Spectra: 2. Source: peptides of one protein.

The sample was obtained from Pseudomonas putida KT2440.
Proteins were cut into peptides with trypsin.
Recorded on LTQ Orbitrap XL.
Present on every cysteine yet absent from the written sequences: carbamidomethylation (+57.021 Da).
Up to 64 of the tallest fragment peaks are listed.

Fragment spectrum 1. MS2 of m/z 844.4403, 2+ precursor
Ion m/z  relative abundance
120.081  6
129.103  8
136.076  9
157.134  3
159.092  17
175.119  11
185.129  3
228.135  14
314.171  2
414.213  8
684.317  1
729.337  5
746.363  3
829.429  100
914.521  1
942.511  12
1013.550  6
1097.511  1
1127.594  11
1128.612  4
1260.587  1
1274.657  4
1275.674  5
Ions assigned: F immonium = 120.081, int. AI-28 = 157.134, W immonium = 159.092, y1 = 175.119, int. AI = 185.129, b2 = 228.135, b3 = 414.213, b6-17 = 729.337, b6 = 746.363, y8 = 829.429, y9 = 942.511, y10 = 1013.550, y11 = 1127.594, y12 = 1274.657
Assignment: LNWFNAIPGAFNPAR
Reliability: 0.99

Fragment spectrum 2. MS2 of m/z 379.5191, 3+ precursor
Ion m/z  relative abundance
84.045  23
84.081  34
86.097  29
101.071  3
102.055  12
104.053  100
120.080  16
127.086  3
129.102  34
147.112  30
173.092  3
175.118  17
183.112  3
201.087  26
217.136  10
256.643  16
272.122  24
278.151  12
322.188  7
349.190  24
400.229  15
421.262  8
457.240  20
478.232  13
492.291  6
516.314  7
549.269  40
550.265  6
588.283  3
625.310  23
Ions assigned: E-18 immonium = 84.045, K-17 immonium = 84.081, E immonium = 102.055, M immonium = 104.053, b3-18^2 = 120.080, y1-18 = 129.102, y1 = 147.112, int. AE-28 = 173.092, int. AE = 201.087, int. AEA = 272.122, y2 = 278.151, y3 = 349.190, b5 = 457.240, y4 = 478.232, y5 = 549.269, b6 = 588.283
Assignment: GKAEAMAEAMK
Reliability: 0.99

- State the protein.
  NADH-quinone oxidoreductase subunit G (nuoG, Q88FH2).

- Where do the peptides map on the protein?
  GKAEAMAEAMK (395-405), LNWFNAIPGAFNPAR (789-803).

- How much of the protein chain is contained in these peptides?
  3% of the protein: 26 of 904 residues.